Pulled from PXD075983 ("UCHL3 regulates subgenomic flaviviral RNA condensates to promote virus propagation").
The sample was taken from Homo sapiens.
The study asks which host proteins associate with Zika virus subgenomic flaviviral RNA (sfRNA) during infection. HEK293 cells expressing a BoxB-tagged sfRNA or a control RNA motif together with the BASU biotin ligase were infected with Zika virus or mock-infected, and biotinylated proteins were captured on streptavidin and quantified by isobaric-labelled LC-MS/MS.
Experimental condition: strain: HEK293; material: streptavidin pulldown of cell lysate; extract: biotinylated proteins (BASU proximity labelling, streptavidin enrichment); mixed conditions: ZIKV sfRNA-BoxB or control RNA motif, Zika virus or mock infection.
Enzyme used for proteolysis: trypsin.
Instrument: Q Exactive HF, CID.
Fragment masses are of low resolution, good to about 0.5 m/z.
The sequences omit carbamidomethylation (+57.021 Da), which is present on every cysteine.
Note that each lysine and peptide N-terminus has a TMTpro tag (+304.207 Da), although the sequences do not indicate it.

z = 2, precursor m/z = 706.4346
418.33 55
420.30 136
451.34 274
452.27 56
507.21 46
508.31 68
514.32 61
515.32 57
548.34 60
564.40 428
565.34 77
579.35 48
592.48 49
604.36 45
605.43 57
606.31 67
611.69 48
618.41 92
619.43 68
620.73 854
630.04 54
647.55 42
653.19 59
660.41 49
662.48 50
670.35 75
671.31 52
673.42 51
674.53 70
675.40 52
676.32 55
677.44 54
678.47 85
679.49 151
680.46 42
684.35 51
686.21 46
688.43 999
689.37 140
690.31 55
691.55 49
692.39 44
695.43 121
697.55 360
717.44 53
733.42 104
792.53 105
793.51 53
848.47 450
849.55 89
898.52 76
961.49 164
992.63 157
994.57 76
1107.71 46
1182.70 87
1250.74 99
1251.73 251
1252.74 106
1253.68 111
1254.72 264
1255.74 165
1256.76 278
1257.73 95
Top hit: DSILDIK [99%]
Molecular formula: C51[13C]14H112N10[15N]4O19 | Calculated monoisotopic mass: 1410.8579 Da | Share of listed intensity explained: 34% | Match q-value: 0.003 | Protein match: Midasin (MDN1, Q9NU22) | Position in protein: 5535-5541 | Observed mass: 1410.855 Da
Fragment matches:
* 451.34 = y_1
* 564.40 = y_2
* 679.49 = y_3
* 792.53 = y_4
* 992.63 = y_6
* 420.30 = b_1
* 507.21 = b_2
* 733.42 = b_4
* 848.47 = b_5
* 961.49 = b_6
* 662.48 = y_3-NH3
* 592.48 = a_3
* 697.55 = precursor-H2O^2
* 452.27 = y_1+i
* 565.34 = y_2+i
* 680.46 = y_3+i
* 793.51 = y_4+i
* 849.55 = b_5+i